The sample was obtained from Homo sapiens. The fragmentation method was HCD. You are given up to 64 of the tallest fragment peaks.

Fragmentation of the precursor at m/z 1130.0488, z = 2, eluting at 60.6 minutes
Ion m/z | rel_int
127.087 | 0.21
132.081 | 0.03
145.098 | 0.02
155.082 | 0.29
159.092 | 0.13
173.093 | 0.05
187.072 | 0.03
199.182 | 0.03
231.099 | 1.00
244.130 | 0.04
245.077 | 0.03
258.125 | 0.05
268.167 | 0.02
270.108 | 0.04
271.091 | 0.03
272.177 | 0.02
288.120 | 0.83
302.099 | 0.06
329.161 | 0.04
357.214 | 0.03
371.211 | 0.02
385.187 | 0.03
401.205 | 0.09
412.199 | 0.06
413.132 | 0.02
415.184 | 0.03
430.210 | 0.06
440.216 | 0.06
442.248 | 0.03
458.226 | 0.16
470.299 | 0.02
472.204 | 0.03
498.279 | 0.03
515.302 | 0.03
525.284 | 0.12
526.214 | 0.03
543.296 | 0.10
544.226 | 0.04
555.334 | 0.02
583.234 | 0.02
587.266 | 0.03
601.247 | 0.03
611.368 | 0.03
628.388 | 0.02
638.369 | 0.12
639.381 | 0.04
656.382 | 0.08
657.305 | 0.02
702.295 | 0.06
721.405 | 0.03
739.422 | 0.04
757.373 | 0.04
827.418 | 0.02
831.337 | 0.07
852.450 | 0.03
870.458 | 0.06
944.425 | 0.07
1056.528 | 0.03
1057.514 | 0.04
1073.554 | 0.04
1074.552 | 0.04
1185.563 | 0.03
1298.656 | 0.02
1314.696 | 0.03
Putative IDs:
* TAAWLLTMNAQ[+0.9840]LLEDEGLGPD [fair, 65%]
* TAAWLLTMN[+0.9840]AQLLEDEGLGPD [speculative, 20%]
* TAAWLLTMNAQLLEDEGLGPD via the M+1 peak [speculative, 15%]
Protein: Disabled homolog 2-interacting protein (DAB2IP, Q5VWQ8)
Location: 1002-1022
Species: Homo sapiens
Neutral mass: 2258.083 Da
Fragment ions, taking the likeliest candidate: {"231.10": "y2", "288.12": "y3", "155.08": "b2-H2O", "458.23": "y5", "159.09": "imm W", "525.28": "b5-H2O", "638.37": "b6-H2O", "543.30": "b5", "401.21": "y4", "656.38": "b6", "831.34": "y8", "944.43": "y9", "870.46": "b8-H2O", "302.10": "internal-DEG", "412.20": "b4-H2O", "702.30": "y7", "430.21": "b4", "440.22": "y5-H2O", "258.13": "internal-AW", "173.09": "b2", "244.13": "b3", "739.42": "b7-H2O", "1074.55": "b10 iso1", "1057.51": "y10", "270.11": "y3-H2O", "329.16": "internal-AAW", "1073.55": "b10", "587.27": "y6", "442.25": "internal-AAWL", "1185.56": "b11-NH3", "515.30": "a5", "245.08": "internal-ED", "1056.53": "b10-NH3", "187.07": "internal-EG", "415.18": "internal-DEGL", "268.17": "internal-LGP", "145.10": "a2", "1298.66": "b12-NH3", "628.39": "a6", "371.21": "internal-AWL"}